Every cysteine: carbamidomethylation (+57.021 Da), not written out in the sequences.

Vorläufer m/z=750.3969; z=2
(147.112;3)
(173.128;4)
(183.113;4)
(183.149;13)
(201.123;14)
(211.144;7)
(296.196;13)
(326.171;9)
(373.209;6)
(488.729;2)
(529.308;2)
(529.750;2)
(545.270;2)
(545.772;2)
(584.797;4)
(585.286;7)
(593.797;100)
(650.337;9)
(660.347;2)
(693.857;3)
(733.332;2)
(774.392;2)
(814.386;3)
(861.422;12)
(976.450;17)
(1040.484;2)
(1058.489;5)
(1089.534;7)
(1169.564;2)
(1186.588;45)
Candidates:
  ISIPLDSNMRPEK (very strong)
Monoisotopic mass: 1498.7814 Da
Order taken from the database: P11-E12
What each peak is:
  147.11 y1
  373.21 y3
  529.31 y4
  660.35 y5
  774.39 y6
  861.42 y7
  976.45 y8
  488.73 y8²⁺
  1089.53 y9
  545.27 y9²⁺
  1186.59 y10
  593.80 y10²⁺
  650.34 y11²⁺
  693.86 y12²⁺
  201.12 b2
  1169.56 y10-NH3
  584.80 y10-H2O²⁺
  585.29 y10-NH3²⁺
  183.11 b2-H2O
  296.20 b3-H2O
  173.13 a2
  183.15 IP-CO internal
  211.14 IP internal
  326.17 PLD internal

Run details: Derived from Homo sapiens. enzyme=trypsin. Precursor fragmentation: HCD.